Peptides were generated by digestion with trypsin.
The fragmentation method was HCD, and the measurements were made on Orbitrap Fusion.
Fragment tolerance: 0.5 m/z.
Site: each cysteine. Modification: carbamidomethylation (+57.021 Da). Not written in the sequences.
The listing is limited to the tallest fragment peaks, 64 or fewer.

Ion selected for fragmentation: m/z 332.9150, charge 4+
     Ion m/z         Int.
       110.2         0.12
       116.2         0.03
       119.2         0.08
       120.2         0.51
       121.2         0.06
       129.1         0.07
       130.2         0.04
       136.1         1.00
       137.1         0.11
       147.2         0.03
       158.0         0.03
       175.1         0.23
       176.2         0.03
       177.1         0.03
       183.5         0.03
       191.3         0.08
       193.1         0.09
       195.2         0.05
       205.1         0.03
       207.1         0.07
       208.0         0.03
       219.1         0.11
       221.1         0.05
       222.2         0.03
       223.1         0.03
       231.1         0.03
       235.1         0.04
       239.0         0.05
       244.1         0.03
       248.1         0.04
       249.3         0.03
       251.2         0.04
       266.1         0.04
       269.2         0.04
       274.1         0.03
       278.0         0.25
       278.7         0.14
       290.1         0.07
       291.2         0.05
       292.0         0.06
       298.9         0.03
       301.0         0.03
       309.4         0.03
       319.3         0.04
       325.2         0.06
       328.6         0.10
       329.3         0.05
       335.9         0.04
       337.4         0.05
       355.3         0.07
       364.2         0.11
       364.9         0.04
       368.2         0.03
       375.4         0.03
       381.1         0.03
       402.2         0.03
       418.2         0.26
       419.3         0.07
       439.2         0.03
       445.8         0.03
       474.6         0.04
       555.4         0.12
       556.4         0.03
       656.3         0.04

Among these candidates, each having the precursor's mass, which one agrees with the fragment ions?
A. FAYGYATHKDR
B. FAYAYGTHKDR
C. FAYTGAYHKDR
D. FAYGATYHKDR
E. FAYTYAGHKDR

Choice A, FAYGYATHKDR.

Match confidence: 99%
Peaks accounted for: 120.2 is immonium F | 136.1 is immonium Y | 175.1 is y_1 | 219.1 is b_2 | 278.0 is y_4^2 | 290.1 is y_2 | 364.2 is y_6^2 or b_3-18 | 418.2 is y_3 | 419.3 is y_3+i | 439.2 is b_4 | 555.4 is y_4 | 556.4 is y_4+i | 656.3 is y_5